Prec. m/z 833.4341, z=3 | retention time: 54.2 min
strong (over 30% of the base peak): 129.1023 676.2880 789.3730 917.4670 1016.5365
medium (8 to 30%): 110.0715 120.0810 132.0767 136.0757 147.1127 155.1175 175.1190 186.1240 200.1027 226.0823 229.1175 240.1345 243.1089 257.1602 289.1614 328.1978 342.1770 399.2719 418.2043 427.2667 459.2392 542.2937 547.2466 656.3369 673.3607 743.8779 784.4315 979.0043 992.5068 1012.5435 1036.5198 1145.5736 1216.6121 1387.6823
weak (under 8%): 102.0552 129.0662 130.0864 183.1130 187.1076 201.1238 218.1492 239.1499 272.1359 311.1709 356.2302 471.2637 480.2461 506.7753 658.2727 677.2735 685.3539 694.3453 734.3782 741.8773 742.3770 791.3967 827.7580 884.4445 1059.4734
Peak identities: 789.3730 y6; 917.4670 y7; 676.2880 y5; 1016.5365 y8; 289.1614 y2; 243.1089 int(GNA); 547.2466 y4; 542.2937 b6; 120.0810 b3-H2O 2+; 427.2667 b5; 175.1190 y1; 1387.6823 y12; 1145.5736 y9; 328.1978 b4; 1216.6121 y10; 418.2043 y3; 399.2719 a5; 1012.5435 b11; 342.1770 int(VGNA); 784.4315 b9; 743.8779 y13 2+; 459.2392 y7 2+; 979.0043 y18 2+; 229.1175 int(LD); 186.1240 b2; 257.1602 b3; 200.1027 int(GAA); 1036.5198 y19 2+; 656.3369 b8; 240.1345 b3-NH3; 506.7753 b11 2+; 742.3770 b16 2+ iso1; 272.1359 y2-NH3; 694.3453 y12 2+; 741.8773 b16 2+; 102.0552 immonium E; 827.7580 parent-NH3 3+; 201.1238 int(LD-CO); 658.2727 y5-H2O; 356.2302 int(GGKL); 129.0662 int(GA); 311.1709 b4-NH3; 239.1499 b3-H2O
Call: KGAAVDGGKLDVGNAEVKLEEENR
How sure: 0.99
Theoretical neutral mass: 2497.2772 Da
Precursor error: +1.3 ppm
Bonds covered: 19 of 23
Protein match: B-cell receptor-associated protein 31 (BCAP31, P51572)
Organism: Homo sapiens
Precursor neutral mass: 2497.280 Da
Order not shown by the fragments: K1-G2, L10-D11, G13-N14

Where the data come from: The sample was taken from Homo sapiens. Sample conditions: material: primary fibroblasts; treatment: untreated control; extract: cytoplasmic fraction; method: LC-MS/MS data-dependent, Q Exactive, label-free. Enzymatic digestion was performed using trypsin. Frag. method: HCD.